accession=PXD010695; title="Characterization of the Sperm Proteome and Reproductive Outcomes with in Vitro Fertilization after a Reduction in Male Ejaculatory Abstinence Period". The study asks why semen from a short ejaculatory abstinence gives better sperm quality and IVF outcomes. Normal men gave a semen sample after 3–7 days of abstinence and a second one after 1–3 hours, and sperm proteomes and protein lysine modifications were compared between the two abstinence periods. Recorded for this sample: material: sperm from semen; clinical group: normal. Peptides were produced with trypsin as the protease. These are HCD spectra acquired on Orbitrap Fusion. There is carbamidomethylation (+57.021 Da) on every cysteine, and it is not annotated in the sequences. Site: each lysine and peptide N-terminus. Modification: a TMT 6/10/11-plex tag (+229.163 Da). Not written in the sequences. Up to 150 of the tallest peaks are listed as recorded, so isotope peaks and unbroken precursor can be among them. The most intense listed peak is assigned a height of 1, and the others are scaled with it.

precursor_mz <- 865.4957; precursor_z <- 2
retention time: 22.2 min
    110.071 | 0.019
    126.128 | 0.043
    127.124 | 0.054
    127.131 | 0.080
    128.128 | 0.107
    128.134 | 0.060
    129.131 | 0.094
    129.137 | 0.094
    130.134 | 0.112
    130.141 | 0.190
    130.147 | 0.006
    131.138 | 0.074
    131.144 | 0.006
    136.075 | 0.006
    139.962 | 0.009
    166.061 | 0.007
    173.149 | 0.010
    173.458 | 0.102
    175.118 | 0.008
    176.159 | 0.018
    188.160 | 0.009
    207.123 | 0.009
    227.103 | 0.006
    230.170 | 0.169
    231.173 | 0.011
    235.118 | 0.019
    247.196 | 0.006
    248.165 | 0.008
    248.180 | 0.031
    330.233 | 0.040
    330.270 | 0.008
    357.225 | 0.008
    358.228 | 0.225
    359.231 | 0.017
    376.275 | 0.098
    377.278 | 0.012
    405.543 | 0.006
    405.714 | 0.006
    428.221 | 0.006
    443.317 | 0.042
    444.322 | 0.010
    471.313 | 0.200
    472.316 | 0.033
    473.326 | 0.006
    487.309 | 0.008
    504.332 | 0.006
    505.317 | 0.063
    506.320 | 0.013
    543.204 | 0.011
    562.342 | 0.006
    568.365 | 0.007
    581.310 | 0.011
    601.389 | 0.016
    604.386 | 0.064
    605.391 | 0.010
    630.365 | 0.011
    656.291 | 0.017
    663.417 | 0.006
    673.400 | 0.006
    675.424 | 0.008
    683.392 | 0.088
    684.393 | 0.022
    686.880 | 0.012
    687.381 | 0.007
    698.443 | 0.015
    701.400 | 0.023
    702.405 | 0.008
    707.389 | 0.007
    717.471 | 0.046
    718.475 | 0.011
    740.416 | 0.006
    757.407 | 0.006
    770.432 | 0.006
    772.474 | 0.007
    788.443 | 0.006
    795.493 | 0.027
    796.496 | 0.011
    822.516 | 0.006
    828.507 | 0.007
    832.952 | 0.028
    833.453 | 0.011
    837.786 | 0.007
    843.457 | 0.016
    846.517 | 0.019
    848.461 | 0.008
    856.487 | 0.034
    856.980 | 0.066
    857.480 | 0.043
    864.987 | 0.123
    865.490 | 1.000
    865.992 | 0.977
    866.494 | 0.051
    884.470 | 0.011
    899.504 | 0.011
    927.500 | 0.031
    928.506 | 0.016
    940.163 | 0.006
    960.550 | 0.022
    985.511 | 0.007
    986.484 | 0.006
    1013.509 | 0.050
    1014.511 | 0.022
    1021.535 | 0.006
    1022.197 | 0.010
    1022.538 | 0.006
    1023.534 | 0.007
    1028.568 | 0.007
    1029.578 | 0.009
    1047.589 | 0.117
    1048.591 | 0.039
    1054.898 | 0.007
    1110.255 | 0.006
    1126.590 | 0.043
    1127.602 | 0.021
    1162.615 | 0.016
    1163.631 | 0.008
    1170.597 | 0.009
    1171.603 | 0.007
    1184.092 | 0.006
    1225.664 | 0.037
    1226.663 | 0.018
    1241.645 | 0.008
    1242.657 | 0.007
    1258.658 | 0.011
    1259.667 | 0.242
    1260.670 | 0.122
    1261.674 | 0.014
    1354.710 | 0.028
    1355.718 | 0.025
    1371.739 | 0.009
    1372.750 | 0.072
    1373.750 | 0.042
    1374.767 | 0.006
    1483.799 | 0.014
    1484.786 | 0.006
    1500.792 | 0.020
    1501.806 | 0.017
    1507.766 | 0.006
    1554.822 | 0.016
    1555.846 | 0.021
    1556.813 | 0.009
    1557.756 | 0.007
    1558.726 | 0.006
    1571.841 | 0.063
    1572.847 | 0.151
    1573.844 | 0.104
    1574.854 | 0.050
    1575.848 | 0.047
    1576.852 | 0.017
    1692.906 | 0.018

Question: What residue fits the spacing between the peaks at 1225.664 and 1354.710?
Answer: Here the gap is 129.046, a match for glutamate (E) with its residue mass of 129.043.

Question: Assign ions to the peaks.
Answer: 865.49 [prec^2+], 865.99 [prec^2+ isotope], 1259.67 [y9], 358.23 [b1], 471.31 [b2], 130.14 [tag reporter], 230.17 [whole tag], 1260.67 [y9 isotope], 1047.59 [y7], 130.13 [tag reporter], 128.13 [tag reporter], 376.28 [y1], 129.13 [tag reporter], 129.14 [tag reporter], 683.39 [b4], 127.13 [tag reporter], 131.14 [tag reporter], 1372.75 [y10], 856.98 [prec-NH3^2+], 604.39 [y3], 505.32 [y2], 128.13 [tag reporter], 127.12 [tag reporter], 866.49 [prec^2+ 2nd isotope], 1013.51 [b7], 717.47 [y4], 857.48 [prec-NH3^2+ isotope], 126.13 [tag reporter], 1126.59 [b8], 443.32 [a2], 1373.75 [y10 isotope], 330.23 [a1], 1048.59 [y7 isotope], 1225.66 [b9], 856.49 [prec-H2O^2+], 472.32 [b2 isotope], 1354.71 [b10], 1355.72 [b10 isotope], 960.55 [y6], 1014.51 [b7 isotope], 684.39 [b4 isotope], 1127.60 [b8 isotope], 846.52 [y5], 1226.66 [b9 isotope], 359.23 [b1 isotope], 656.29 [int. PDSNEI], 1162.62 [y8], 1261.67 [y9 2nd isotope], 506.32 [y2 isotope], 377.28 [y1 isotope], 686.88 [y10^2+], 543.20 [int. PDSNE], 884.47 [b6], 718.48 [y4 isotope], 231.17 [whole tag isotope], 444.32 [a2 isotope], 605.39 [y3 isotope], 1029.58 [y7-H2O], 487.31 [y2-H2O], 985.51 [a7], 568.37 [b3], 828.51 [y5-H2O], 687.38 [y10^2+ isotope], 130.15 [tag reporter], 131.14 [tag reporter], 770.43 [b5]

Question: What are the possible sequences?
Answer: QLPDSNEIVEK (near certain, 99%)
Looks chimeric with: TTQFSCTLGEK, charge 2, m/z 865.46; its peaks: 562.34 [y3], 675.42 [y4], 707.39 [b4], 1023.53 [y7], 1170.60 [y8]